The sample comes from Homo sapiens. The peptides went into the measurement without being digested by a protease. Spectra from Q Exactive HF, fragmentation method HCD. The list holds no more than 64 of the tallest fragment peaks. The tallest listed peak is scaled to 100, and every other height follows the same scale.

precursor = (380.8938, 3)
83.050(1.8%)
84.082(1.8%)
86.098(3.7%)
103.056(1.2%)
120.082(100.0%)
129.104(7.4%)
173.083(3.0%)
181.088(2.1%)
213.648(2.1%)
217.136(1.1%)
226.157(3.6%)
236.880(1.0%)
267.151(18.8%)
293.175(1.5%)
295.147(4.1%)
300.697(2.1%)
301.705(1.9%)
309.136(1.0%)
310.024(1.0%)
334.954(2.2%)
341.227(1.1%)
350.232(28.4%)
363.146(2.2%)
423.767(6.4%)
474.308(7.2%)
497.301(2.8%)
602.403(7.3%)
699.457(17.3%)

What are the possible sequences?
FFFPKSRIV (confident)

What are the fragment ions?
84.082 is imm. K-NH3, 86.098 is imm. L/I, 120.082 is imm. F, 226.157 is int(PK), 267.151 is a2, 295.147 is b2, 301.705 is y5++, 341.227 is y6-H2O++, 350.232 is y6++, 423.767 is y7++, 474.308 is y4, 497.301 is y8++, 602.403 is y5, 699.457 is y6